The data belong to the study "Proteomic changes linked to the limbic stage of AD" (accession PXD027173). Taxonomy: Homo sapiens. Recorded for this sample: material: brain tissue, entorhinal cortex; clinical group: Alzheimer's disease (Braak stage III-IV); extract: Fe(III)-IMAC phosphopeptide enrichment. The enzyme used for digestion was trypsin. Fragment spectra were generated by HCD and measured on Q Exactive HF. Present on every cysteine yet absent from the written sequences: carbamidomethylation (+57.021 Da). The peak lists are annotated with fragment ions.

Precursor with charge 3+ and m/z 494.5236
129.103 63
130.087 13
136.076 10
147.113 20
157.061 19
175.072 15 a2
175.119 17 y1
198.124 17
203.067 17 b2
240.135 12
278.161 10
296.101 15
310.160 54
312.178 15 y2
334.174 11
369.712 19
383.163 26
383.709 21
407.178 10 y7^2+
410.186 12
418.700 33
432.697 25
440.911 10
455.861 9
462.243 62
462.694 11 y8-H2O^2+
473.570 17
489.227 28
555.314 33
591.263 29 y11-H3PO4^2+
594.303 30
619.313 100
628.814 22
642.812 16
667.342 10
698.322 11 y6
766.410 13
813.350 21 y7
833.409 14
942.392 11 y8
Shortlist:
1) SDGS(+79.97)LEDGDDVHR - very strong
Intensity explained: 17%
Bonds covered: 6 of 12
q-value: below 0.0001
Neutral mass: 1480.549 Da
Stretches of unproven order: S1-D2, G3-L5, G8-V11